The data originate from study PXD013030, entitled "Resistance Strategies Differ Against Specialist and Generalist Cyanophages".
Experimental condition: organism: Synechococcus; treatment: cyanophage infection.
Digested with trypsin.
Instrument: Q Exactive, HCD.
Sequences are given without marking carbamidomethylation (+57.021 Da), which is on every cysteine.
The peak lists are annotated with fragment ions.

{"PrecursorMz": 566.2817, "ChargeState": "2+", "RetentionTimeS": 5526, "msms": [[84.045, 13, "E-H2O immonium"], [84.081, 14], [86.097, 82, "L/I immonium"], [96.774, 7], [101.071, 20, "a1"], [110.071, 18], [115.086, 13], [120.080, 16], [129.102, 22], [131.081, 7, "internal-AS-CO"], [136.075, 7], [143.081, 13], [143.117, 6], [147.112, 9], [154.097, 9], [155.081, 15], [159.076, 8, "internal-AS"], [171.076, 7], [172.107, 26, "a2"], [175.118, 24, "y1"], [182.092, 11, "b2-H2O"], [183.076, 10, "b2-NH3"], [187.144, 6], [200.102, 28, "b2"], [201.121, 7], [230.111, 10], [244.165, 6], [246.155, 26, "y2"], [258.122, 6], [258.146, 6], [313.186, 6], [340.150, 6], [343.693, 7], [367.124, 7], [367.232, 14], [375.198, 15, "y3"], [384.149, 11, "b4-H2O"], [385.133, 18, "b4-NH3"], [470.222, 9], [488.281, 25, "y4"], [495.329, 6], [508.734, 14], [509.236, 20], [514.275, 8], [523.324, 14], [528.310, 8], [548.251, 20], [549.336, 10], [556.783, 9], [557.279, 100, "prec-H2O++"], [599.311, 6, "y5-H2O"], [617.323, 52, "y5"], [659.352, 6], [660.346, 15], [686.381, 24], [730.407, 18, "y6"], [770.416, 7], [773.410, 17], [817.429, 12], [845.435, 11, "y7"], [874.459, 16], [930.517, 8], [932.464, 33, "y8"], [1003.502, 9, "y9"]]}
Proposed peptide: QASDIEIEAR
Estimated probability: 90%
PTMs: none
Elemental formula: C46H78N14O19
Calculated monoisotopic mass: 1130.5568 Da
Error: -7.0 ppm
Explained intensity: 55%
Backbone bonds with an ion: 9 of 9
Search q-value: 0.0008
Measured neutral mass: 1130.549 Da